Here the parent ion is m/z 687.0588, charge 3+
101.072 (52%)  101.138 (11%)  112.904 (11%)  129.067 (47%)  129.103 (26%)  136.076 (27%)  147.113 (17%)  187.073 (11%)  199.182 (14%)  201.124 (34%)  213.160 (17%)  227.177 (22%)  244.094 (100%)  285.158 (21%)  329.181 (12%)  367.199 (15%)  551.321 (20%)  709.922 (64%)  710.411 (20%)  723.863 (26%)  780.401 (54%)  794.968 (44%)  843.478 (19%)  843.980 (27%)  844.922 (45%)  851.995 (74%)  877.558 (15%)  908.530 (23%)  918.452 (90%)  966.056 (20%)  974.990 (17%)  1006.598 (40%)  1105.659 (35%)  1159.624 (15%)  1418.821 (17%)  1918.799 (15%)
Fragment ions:
147.113,y1
367.199,y3
551.321,y5
877.558,y8
1006.598,y9
1105.659,y10
1418.821,y13
709.922,y13^2+
794.968,y15^2+
851.995,y16^2+
908.530,y17^2+
966.056,y18^2+
129.067,b2
244.094,b3
129.103,y1-18
843.478,y16-17^2+
101.072,a2
187.073,AD internal
213.160,LV internal
285.158,LNG internal
136.076,Y immonium
843.980,y16-17^2+ isotope
Peptide call: GADLNGLAELVEKVVALGYK [firm, 99%]
Mods: none; Molecular formula: C93H155N23O29; Share of listed intensity explained: 65%; Protein match: CO-methylating acetyl-CoA synthase corrinoid iron-sulfur protein large subunit (SAMN02745219_00979, A0A1M6DNA6); Residues the ladder does not order: G1-A2, G6-L7, A8-L10, K13-V15, A16-L17, G18-Y19

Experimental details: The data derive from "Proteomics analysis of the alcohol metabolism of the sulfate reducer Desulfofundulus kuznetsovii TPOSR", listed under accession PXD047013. Derived from Desulfofundulus sp. TPOSR. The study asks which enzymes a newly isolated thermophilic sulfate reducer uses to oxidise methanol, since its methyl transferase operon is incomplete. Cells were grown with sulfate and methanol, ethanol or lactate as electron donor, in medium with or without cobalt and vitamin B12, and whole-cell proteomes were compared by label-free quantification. Protein cleavage by trypsin. Acquisition: HCD on Orbitrap Exploris 480.